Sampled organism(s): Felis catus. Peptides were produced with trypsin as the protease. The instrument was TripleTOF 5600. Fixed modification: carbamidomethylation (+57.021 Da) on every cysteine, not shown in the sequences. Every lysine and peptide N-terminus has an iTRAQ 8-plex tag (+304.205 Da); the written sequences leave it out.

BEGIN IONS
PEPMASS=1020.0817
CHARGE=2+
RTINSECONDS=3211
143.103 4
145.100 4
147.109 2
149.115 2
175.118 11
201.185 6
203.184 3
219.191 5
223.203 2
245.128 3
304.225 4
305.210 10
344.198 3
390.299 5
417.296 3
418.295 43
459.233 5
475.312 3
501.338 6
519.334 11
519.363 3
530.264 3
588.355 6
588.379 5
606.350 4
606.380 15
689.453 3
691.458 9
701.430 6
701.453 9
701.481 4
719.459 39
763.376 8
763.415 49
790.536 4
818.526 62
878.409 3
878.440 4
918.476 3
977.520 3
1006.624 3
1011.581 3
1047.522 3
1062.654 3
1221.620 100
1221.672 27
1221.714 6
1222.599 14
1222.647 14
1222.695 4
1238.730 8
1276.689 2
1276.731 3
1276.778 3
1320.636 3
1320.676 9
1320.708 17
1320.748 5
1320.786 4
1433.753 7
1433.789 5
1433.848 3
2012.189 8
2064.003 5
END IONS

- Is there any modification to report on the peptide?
  None.

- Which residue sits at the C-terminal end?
  Arginine, R.

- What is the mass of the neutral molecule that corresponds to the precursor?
  2038.149 Da, the result of (m/z minus 1.00728) times 2.

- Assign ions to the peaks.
  175.12 (y1); 245.13 (int. PF); 344.20 (int. VPF); 390.30 (a1); 418.30 (b1); 501.34 (b2-H2O); 530.26 (int. PFVDA); 588.36 (b3-H2O); 606.38 (b3); 701.45 (b4-H2O); 719.46 (b4); 763.42 (y6); 790.54 (a5); 818.53 (b5); 878.44 (y7); 977.52 (y8); 1011.58 (p-NH3 2+); 1062.65 (b7); 1221.62 (y10); 1276.73 (b9); 1320.71 (y11); 1433.79 (y12)

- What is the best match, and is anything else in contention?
  LTSLVPFVDAFQLER
Confidence: 99%

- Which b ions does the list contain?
  b1, b3, b4, b5, b7 and b9.

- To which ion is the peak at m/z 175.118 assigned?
  Assignment for m/z 175.118: y1, i.e. the last residue (R), charge 1+.